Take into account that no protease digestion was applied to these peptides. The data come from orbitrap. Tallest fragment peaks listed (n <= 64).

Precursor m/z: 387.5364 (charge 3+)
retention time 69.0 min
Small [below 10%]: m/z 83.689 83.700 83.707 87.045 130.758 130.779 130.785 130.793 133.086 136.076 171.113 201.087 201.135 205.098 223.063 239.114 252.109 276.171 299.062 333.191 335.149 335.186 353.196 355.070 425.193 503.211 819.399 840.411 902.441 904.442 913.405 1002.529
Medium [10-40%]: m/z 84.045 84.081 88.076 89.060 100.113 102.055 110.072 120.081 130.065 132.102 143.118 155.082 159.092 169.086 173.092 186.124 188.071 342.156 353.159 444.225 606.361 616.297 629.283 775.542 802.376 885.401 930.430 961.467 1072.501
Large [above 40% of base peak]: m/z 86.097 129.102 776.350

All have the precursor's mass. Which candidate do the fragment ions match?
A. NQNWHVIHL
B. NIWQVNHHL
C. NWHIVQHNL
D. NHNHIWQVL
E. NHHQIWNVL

Answer: D, NHNHIWQVL. Matches among the b and y ions: 1 for A, 1 for B, 1 for C, 6 for D and 3 for E.

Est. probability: 99%
Fragment matches:
132.102: y1
252.109: b2
503.211: b4
616.297: b5
802.376: b6
930.430: b7
913.405: b7-NH3
902.441: a7
84.045: imm(Q-NH3)
86.097: imm(L/I)
110.072: imm(H)
159.092: imm(W)
Probably co-isolated: AEGKFWTHW/3 at m/z 387.85, with b2 201.087, y1 205.098, y2 342.156, y4 629.283, y5 776.350, y6 904.442, y7 961.467